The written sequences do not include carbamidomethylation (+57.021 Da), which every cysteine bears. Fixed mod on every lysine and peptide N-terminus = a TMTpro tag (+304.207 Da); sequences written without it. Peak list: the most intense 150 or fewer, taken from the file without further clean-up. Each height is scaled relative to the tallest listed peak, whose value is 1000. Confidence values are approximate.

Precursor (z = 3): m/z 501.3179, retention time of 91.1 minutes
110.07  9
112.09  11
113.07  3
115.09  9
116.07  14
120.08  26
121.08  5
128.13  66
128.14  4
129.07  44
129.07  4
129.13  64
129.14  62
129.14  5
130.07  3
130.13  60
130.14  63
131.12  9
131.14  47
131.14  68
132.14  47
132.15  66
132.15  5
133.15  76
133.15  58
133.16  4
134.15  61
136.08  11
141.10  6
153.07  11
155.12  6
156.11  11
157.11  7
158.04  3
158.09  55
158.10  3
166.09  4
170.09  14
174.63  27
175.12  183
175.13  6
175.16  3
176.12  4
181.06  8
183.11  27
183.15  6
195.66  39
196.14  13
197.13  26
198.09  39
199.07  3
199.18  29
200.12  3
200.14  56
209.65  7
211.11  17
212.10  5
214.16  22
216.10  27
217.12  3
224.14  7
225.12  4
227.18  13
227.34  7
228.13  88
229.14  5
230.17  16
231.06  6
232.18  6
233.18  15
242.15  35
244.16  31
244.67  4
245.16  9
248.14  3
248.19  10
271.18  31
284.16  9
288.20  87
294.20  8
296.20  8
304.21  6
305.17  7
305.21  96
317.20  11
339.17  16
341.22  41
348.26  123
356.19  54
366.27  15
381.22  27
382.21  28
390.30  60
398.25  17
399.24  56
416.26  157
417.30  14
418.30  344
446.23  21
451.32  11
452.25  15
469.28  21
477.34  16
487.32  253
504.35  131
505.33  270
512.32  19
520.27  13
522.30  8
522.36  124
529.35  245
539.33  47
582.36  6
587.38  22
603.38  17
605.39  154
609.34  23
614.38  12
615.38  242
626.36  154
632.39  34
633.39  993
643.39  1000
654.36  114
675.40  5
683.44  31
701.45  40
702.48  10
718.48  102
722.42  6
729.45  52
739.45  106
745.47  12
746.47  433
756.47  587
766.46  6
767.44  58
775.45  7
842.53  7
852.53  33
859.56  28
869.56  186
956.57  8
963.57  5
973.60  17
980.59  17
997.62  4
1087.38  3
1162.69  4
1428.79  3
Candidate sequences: {"LSQLLNLQLR": "99%"}
Modifications: only the fixed ones; Molecular formula: C61[13C]7H121N17[15N]2O18; Matched intensity: 82%; Cleavages seen: 9 of 9; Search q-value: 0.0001; Protein match: Sortilin-related receptor (Sorl1, P0DSP1); Organism: Rattus norvegicus; Residues the ladder does not order: none
Fragment assignments:
| m/z | ion |
|---|---|
| 175.12 | y1 |
| 288.20 | y2 |
| 416.26 | y3 |
| 529.35 | y4 |
| 643.39 | y5 |
| 756.47 | y6 |
| 869.56 | y7 |
| 997.62 | y8 |
| 418.30 | b1 |
| 505.33 | b2 |
| 633.39 | b3 |
| 746.47 | b4 |
| 859.56 | b5 |
| 973.60 | b6 |
| 157.11 | y1-H2O |
| 158.09 | y1-NH3 |
| 271.18 | y2-NH3 |
| 398.25 | y3-H2O |
| 399.24 | y3-NH3 |
| 200.12 | y3-NH3++ |
| 512.32 | y4-NH3 |
| 626.36 | y5-NH3 |
| 739.45 | y6-NH3 |
| 852.53 | y7-NH3 |
| 980.59 | y8-NH3 |
| 487.32 | b2-H2O |
| 615.38 | b3-H2O |
| 729.45 | b4-NH3 |
| 842.53 | b5-NH3 |
| 956.57 | b6-NH3 |
| 390.30 | a1 |
| 477.34 | a2 |
| 605.39 | a3 |
| 718.48 | a4 |
| 198.09 | int(SQ-H2O) |
| 199.18 | int(LL-CO) |
| 200.14 | int(LN-CO) |
| 214.16 | int(QL-CO) |
| 216.10 | int(SQ) |
| 227.18 | int(LL) |
| 228.13 | int(LN) |
| 242.15 | int(QL) |
| 341.22 | int(LLN) |
| 356.19 | int(NLQ) |
| 469.28 | int(QLLN) |
| 112.09 | immonium R-NH3 |
| 305.21 | cleaved tag |
| 128.13 | reporter |
| 128.14 | reporter |
| 129.13 | reporter |
| 129.14 | reporter |
| 129.14 | reporter |
| 130.13 | reporter |
| 130.14 | reporter |
| 131.14 | reporter |
| 131.14 | reporter |
| 132.14 | reporter |
| 132.15 | reporter |
| 132.15 | reporter |
| 133.15 | reporter |
| 133.15 | reporter |
| 133.16 | reporter |
| 134.15 | reporter |
| 176.12 | y1 iso1 |
| 229.14 | int(LN) iso1 |

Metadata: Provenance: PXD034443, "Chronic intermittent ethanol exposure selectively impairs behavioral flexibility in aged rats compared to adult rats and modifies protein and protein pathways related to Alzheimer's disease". The specimen is from Rattus norvegicus. The proteins underwent trypsin digestion. The instrument used was Q Exactive HF.